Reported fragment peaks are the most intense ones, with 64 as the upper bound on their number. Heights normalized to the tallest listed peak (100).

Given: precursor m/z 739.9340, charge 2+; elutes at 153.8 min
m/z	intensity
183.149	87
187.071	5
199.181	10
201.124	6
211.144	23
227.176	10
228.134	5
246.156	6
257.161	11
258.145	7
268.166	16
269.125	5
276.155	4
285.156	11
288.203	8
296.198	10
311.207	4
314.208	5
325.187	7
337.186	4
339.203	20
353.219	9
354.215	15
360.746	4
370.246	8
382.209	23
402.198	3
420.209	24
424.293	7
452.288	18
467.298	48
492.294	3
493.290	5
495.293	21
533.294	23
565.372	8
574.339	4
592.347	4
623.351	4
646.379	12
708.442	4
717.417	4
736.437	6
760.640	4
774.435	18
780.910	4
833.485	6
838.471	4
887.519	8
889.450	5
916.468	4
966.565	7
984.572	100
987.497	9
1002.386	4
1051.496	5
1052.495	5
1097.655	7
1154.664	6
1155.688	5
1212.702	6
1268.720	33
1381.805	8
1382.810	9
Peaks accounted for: {"276.155": "y2 +EK", "420.209": "y4 +GS", "533.294": "y5 +I", "646.379": "y6 +I", "717.417": "y7 +A", "774.435": "y8 +G", "887.519": "y9 +L", "984.572": "y10 +P", "1097.655": "y11 +L", "1268.720": "y14 +GGG", "1381.805": "y15 +L", "211.144": "b2 +PL", "268.166": "b3 +G", "325.187": "b4 +G", "382.209": "b5 +G", "495.293": "b6 +L", "592.347": "b7 +P", "833.485": "b10 +LGA", "258.145": "y2-H2O", "402.198": "y4-H2O", "966.565": "y10-H2O", "574.339": "b7-H2O", "183.149": "a2", "354.215": "a5", "467.298": "a6", "199.181": "II-CO internal", "227.176": "II internal", "228.134": "LGG internal", "285.156": "LGGG internal", "339.203": "PLGA internal", "452.288": "PLGAI internal", "565.372": "PLGAII internal", "1382.810": "y15 M+1"}
Assignment: PLGGGLPLGAIIGSEK - very strong, 99%
Theoretical neutral mass: 1477.8504 Da
Error: +2.0 ppm
Explained intensity: 77%
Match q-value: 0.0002
Observed mass: 1477.853 Da
Order taken from the database: G13-S14, E15-K16

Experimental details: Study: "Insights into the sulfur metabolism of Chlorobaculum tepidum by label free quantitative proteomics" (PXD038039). Taxon: Chlorobaculum tepidum TLS. Experimental condition: material: whole cell lysate; time: 40 hours post incubation. Digested with trypsin. MS/MS fragmentation: HCD.